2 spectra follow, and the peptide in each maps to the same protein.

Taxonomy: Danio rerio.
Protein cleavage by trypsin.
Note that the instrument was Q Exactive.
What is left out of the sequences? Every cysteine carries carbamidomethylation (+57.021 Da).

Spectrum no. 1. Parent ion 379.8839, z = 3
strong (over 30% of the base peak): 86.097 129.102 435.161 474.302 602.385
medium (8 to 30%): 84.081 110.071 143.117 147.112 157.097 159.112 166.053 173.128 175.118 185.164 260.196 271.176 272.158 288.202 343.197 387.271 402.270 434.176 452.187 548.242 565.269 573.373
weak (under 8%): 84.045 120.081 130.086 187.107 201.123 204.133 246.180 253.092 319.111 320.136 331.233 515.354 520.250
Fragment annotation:
y1+: 175.118
y2+: 288.202
y3+: 387.271
y4+: 474.302
y5+: 573.373
b4+: 452.187
b5+: 565.269
y2-NH3+: 271.176
b3-NH3+: 320.136
b4-H2O+: 434.176
b4-NH3+: 435.161
b5-NH3+: 548.242
internal-VS-CO: 159.112
internal-VS: 187.107
internal-HD: 253.092
Imm-Q-NH3: 84.045
Imm-L/I: 86.097
Imm-H: 110.071
Best hit: QAHDLVSVLR
Match confidence: confident, 99%
Runners-up: none found
Probably co-isolated: GVSLAALK (2+, m/z 379.74): y1+ 147.112, b2+ 157.097, y2+ 260.196, y3+ 331.233, y4+ 402.270, y5+ 515.354, y6+ 602.385

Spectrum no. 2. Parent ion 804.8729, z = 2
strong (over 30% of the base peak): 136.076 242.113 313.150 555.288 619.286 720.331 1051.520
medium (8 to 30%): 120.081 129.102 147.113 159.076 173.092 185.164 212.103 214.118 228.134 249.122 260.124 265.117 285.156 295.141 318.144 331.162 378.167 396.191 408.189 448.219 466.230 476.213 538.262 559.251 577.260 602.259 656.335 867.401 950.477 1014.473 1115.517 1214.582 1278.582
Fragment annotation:
y1+: 147.113
y3+: 408.189
y5+: 619.286
y6+: 720.331
y7+: 867.401
y8+: 1014.473
y9+: 1115.517
y10+: 1278.582
b2+: 159.076
b3+: 260.124
b4+: 331.162
y1-H2O+: 129.102
y5-CH4SO+: 555.288
y5-NH3+: 602.259
y6-CH4SO+: 656.335
y8-CH4SO+: 950.477
y9-CH4SO+: 1051.520
y10-CH4SO+: 1214.582
b3-H2O+: 242.113
b4-H2O+: 313.150
b5-H2O+: 476.213
b6-H2O+: 577.260
internal-TA: 173.092
internal-PN: 212.103
internal-TF: 249.122
internal-YT: 265.117
internal-FF: 295.141
internal-TFF: 396.191
internal-YTFF: 559.251
Imm-F: 120.081
Imm-Y: 136.076
Best hit: TGTAYTFFTPNNM[+15.9949]K
Match confidence: confident, 99%
Runners-up: none found

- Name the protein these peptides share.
  RNA helicase (ddx5, F1Q5L6).

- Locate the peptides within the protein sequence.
  TGTAYTFFTPNNMK (440-453), QAHDLVSVLR (454-463).

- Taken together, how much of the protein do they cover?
  4% coverage, from 24 of 617 residues.